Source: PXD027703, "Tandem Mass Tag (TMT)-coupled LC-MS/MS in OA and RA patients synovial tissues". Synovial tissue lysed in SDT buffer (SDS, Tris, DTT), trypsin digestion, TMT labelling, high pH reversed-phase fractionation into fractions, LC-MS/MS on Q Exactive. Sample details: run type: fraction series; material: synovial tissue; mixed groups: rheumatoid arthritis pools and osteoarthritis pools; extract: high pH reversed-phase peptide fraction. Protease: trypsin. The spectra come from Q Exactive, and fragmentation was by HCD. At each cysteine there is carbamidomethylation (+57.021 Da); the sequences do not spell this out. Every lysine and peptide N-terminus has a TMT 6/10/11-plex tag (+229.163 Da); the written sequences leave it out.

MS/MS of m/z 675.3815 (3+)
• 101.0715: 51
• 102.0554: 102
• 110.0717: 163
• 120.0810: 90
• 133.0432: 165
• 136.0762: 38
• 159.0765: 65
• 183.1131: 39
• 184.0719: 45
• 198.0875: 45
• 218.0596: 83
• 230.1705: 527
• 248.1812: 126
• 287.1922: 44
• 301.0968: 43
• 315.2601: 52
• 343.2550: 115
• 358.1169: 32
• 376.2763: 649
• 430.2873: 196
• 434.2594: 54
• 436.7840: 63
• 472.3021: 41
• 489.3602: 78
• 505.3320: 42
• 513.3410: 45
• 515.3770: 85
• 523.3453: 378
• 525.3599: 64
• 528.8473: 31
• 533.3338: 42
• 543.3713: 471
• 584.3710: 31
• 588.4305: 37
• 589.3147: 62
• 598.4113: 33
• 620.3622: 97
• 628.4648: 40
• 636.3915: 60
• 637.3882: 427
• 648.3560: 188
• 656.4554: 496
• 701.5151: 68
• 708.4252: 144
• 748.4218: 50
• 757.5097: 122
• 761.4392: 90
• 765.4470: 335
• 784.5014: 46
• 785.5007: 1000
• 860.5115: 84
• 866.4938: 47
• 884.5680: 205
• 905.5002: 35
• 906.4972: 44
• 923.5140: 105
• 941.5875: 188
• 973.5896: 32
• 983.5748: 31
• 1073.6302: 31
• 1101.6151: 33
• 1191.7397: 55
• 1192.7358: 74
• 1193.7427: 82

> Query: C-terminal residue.
Lysine, symbol K.

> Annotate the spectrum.
y1 +K 376.2763
y2 +F 523.3453
y3 +N 637.3882
y4 +A 708.4252
y5 +G 765.4470
y6 +T 866.4938
y7 +G 923.5140
b1 +L 343.2550
b2 +S 430.2873
b3 +L 543.3713
b4 +L 656.4554
b5 +E 785.5007
b6 +V 884.5680
b7 +G 941.5875
b8 +C 1101.6151
y2-H2O 505.3320
y3-NH3 620.3622
y5-NH3 748.4218
y7-H2O 905.5002
y7-NH3 906.4972
b3-H2O 525.3599
a1 315.2601
a3 515.3770
a4 628.4648
a8 1073.6302
int(GT) 159.0765
int(GC) 218.0596
immonium E 102.0554
immonium F 120.0810
immonium C(cam) 133.0432
whole tag 230.1705

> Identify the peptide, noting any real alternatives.
LSLLEVGCGTGANFK
Est. probability: 99%
Likely also present: GFVDLVIK/2 at m/z 674.94, with b2 434.2594, y2 489.3602, y3 588.4305, b4 648.3560, y4 701.5151, b5 761.4392, b6 860.5115, b7 973.5896